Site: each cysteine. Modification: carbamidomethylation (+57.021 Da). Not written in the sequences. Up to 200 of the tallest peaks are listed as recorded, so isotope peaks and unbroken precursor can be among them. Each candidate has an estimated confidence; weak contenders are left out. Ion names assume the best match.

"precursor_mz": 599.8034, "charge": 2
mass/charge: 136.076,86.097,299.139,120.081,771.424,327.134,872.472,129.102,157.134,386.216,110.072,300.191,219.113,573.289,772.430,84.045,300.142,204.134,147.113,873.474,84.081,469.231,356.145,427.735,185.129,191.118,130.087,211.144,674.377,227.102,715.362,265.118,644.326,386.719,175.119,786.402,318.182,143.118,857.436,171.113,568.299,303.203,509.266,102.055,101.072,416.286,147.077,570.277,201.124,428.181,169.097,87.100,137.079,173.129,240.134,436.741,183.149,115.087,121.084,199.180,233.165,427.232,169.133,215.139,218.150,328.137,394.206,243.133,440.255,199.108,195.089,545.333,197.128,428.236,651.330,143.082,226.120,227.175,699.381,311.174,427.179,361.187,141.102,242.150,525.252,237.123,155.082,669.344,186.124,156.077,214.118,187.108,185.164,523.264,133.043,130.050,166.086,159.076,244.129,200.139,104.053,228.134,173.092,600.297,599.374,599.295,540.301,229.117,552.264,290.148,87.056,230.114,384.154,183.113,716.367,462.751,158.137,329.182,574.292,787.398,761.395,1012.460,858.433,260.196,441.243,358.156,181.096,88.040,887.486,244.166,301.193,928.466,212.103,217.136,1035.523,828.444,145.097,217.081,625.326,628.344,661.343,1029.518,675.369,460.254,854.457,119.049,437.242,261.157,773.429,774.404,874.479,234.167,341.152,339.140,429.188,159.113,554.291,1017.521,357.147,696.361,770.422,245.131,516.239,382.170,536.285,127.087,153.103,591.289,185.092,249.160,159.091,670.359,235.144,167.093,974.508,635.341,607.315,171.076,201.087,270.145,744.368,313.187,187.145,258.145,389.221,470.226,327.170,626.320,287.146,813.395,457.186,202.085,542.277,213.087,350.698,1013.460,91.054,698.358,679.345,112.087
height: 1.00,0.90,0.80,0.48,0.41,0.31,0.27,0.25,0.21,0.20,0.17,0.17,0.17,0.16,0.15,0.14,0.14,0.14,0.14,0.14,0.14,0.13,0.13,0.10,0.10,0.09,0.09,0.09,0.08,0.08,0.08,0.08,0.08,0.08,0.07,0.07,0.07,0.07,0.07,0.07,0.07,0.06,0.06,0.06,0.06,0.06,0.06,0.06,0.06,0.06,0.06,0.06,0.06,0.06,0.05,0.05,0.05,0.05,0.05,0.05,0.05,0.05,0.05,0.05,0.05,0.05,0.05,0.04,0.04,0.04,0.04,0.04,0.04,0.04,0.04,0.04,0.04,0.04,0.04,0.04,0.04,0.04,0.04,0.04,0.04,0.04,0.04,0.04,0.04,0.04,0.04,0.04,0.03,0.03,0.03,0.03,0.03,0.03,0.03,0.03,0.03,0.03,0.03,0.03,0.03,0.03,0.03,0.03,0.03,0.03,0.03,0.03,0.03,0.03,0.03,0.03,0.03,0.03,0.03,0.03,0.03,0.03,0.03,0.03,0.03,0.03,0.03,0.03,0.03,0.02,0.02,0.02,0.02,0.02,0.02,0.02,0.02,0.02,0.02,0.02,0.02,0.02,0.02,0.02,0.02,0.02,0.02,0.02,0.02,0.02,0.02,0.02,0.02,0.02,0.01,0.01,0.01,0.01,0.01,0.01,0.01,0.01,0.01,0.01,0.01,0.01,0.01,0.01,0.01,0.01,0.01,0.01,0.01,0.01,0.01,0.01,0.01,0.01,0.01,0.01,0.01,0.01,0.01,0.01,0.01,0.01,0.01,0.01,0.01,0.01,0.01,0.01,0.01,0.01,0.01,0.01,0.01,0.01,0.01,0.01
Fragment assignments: 147.113 y1, 204.134 y2, 303.203 y3, 416.286 y4, 545.333 y5, 674.377 y6, 771.424 y7, 386.216 y7++, 872.472 y8, 436.741 y8++, 327.134 b2, 428.181 b3, 129.102 y1-H2O, 130.087 y1-NH3, 186.124 y2-H2O, 187.108 y2-NH3, 854.457 y8-H2O, 427.735 y8-H2O++, 1017.521 y9-H2O, 509.266 y9-H2O++, 299.139 a2, 591.289 precursor-NH3++, 171.113 internal TP-CO, 181.096 internal TP-H2O, 199.108 internal TP, 215.139 internal EL-CO, 227.102 internal PE, 237.123 internal YT-CO, 243.133 internal EL, 265.118 internal YT, 356.145 internal PEE, 469.231 internal PEEL, 568.299 internal PEELV, 84.045 immonium E-H2O, 84.081 immonium K-NH3, 86.097 immonium L/I, 102.055 immonium E, 136.076 immonium Y, 87.100 immonium L/I M+1, 137.079 immonium Y M+1, 300.142 a2 M+1, 328.137 b2 M+1, 357.147 internal PEE M+1, 386.719 y7++ M+1, 428.236 y8-H2O++ M+1, 429.188 b3 M+1, 437.242 y8++ M+1, 772.430 y7 M+1, 773.429 y7 M+2, 873.474 y8 M+1, 874.479 y8 M+2
Candidate peptides: {"YYTPEELVGK": "99%"}
Modifications: none
Molecular formula: C56H83N11O18
Theoretical neutral mass: 1197.5918 Da
Error: +0.4 ppm
Intensity explained: 55%
Protein: Methionyl-tRNA synthetase (GL50803_004606, A8BAA4)
Position in protein: 108-117
Protein's organism: Giardia intestinalis

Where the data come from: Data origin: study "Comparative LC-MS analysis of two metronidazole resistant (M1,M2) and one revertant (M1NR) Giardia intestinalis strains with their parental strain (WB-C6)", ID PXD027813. The sample derives from Giardia lamblia ATCC 50803. Sample details: material: trophozoite cells; medium: TYI-S-33; strain: WB-C6; genotype: parental, metronidazole sensitive. Digestion protease: trypsin. For these measurements the instrument was Q Exactive Plus and fragmentation was done by HCD.